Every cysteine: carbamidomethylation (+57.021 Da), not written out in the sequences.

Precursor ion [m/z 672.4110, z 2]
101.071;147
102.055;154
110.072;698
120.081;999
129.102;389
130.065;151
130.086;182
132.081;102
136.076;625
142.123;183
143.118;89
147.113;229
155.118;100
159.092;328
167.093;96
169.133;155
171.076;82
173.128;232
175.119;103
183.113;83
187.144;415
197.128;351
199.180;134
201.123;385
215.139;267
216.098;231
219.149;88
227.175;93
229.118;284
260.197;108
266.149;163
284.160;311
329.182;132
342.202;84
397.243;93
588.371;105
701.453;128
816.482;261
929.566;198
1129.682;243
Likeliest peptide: ITSLIDLSQLLK (prob. 99%)
Elemental formula: C61H110N14O19 | Precursor mass error: +0.2 ppm | Bond coverage: 7 of 11 | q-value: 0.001 | Protein match: Bm12780 (Bm12780, A0A0K0IVR6) | Protein positions: 38-49 | Species: Brugia malayi | Order not fixed by the main ion series: I1-T2, S3-L4, S8-L10
Assigned peaks: 187.144 = a2, 129.102 = y1-H2O, 197.128 = b2-H2O, 284.160 = b3-H2O, 215.139 = b2, 816.482 = y7, 1129.682 = y10, 147.113 = y1, 929.566 = y8, 130.086 = y1-NH3, 101.071 = Imm-Q, 329.182 = internal LSQ, 701.453 = y6, 260.197 = y2, 588.371 = y5, 397.243 = b4-H2O, 342.202 = internal LID

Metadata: Sample origin: Brugia malayi. Recorded for this sample: material: microfilariae; time: microfilariae; treatment: PNGase F deglycosylation in 18O water; extract: total tryptic peptides (no enrichment). For digestion, trypsin was used. MS instrument: Q Exactive | fragmentation: HCD.